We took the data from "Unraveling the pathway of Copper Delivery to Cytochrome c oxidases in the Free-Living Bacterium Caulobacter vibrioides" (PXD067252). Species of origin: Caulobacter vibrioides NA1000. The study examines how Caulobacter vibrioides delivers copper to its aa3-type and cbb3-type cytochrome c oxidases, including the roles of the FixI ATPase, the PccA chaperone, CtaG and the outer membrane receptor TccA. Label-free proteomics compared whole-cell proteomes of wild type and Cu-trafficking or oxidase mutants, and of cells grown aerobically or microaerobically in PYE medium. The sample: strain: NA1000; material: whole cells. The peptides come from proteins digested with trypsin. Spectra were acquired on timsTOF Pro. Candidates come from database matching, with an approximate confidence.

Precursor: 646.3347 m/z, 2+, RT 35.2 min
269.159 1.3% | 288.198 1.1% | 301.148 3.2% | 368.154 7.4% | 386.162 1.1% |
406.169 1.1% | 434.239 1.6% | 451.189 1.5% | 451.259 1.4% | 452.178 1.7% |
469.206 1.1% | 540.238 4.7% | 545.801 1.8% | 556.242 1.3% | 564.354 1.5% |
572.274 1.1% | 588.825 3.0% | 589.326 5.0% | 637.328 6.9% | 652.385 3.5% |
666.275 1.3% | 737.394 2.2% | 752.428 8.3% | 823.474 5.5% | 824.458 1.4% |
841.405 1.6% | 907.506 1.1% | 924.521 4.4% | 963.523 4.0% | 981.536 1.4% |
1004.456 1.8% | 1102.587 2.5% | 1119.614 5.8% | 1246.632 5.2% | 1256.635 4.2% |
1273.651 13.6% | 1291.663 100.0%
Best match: N[Ammonia-loss]GGVGTATSLYIR (70%)
Neutral mass: 1290.655 Da
Peak identities: y2+ (288.198) | y3+ (451.259) | y4+ (564.354) | y6+ (752.428) | y7+ (823.474) | y8+ (924.521) | y9+ (981.536) | b5+ (368.154) | b6+ (469.206) | b7+ (540.238) | b10+ (841.405) | b11+ (1004.456) | y3-NH3+ (434.239) | y8-NH3+ (907.506) | y9-H2O+ (963.523) | y11-H2O+ (1119.614) | y12-H2O++ (588.825) | y12-NH3++ (589.326) | b6-H2O+ (451.189) | b6-NH3+ (452.178) | prec-H2O++ (637.328) | prec+ (1291.663)